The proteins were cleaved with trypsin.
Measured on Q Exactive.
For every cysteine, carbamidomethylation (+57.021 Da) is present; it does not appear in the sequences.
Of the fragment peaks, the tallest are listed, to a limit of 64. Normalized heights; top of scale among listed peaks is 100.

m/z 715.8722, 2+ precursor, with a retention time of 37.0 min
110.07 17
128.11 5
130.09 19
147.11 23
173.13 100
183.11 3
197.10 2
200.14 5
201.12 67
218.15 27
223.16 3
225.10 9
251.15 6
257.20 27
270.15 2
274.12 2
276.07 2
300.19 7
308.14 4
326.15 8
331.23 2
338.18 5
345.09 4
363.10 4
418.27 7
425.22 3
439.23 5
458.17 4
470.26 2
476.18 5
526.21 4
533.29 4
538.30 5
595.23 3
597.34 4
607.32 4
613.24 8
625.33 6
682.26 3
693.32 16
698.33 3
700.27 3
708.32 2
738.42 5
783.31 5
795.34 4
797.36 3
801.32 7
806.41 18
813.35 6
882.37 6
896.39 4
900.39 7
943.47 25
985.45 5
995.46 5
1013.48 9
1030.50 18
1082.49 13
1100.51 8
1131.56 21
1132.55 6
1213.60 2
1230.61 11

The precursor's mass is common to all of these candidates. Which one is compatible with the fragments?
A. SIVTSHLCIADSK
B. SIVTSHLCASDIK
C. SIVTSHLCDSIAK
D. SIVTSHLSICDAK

C: SIVTSHLCDSIAK. Compare the matched b and y ions: 12 for A, 12 for B, 18 for C and 13 for D.

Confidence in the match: 99%
Labelled peaks:
110.07 → imm. H
130.09 → y1-NH3+
147.11 → y1+
173.13 → a2+
183.11 → b2-H2O+
197.10 → int(SH-CO)
200.14 → y2-H2O+
201.12 → b2+
218.15 → y2+
223.16 → int(HL-CO)
225.10 → int(SH)
251.15 → int(HL)
274.12 → int(LC)
276.07 → int(CD)
300.19 → b3+
308.14 → int(TSH-H2O)
326.15 → int(TSH)
331.23 → y3+
338.18 → int(SHL)
345.09 → int(CDS-H2O)
363.10 → int(CDS)
418.27 → y4+
425.22 → int(VTSH)
470.26 → b5-H2O+
476.18 → int(LCDS)
526.21 → int(HLCD)
533.29 → y5+
597.34 → a6+
607.32 → b6-H2O+
625.33 → b6+
693.32 → y6+
738.42 → b7+
806.41 → y7+
943.47 → y8+
995.46 → b9-H2O+
1013.48 → b9+
1030.50 → y9+
1082.49 → b10-H2O+
1100.51 → b10+
1131.56 → y10+
1213.60 → b11+
1230.61 → y11+